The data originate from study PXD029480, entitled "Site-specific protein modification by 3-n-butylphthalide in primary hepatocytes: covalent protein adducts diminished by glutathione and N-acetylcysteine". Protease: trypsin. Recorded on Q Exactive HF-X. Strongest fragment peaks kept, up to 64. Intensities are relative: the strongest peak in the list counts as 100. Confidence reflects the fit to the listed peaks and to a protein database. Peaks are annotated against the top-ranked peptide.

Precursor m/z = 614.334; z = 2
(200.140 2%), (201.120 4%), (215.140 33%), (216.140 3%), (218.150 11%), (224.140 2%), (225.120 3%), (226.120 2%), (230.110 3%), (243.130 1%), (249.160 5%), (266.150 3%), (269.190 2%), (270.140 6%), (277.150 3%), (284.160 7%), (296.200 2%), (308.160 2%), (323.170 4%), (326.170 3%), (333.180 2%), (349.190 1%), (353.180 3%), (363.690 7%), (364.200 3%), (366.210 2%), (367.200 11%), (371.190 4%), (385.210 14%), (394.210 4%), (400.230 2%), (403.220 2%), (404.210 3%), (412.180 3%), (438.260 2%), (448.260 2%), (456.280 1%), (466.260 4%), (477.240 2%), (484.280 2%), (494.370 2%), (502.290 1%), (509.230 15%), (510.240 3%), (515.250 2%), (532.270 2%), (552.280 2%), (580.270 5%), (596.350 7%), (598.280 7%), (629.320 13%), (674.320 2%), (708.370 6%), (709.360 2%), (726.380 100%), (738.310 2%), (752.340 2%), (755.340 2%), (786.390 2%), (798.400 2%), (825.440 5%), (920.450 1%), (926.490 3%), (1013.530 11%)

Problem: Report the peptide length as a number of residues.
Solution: The peptide is 12 residues long.

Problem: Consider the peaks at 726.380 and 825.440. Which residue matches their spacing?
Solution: Observed difference: 99.060. Matching residue: valine (V). Residue mass: 99.068.

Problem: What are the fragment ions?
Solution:
  218.150 y2
  333.180 y3
  404.210 y4
  532.270 y5
  629.320 y6
  726.380 y7
  363.690 y7²⁺
  825.440 y8
  926.490 y9
  1013.530 y10
  215.140 b2
  403.220 b4
  502.290 b5
  200.140 y2-H2O
  201.120 y2-NH3
  515.250 y5-NH3
  708.370 y7-H2O
  709.360 y7-NH3
  284.160 b3-H2O
  385.210 b4-H2O
  484.280 b5-H2O
  226.120 PQ internal
  323.170 PPQ internal
  394.210 PPQA internal
  412.180 PQAD internal
  580.270 PPQADA internal

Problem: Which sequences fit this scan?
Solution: TLSTVPPQADAK (0.99)

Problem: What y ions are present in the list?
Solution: y2, y3, y4, y5, y6, y7, y8, y9 and y10.

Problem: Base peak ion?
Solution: m/z 726.380: y7, the last 7 residues (PPQADAK), charge 1+.

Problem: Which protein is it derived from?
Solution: Acyl-CoA dehydrogenase family member 11 (Acad11, B3DMA2), residues 357 to 368.

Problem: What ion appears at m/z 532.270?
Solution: The signal at m/z 532.270 is annotated y5: the last 5 residues (QADAK), charge 1+.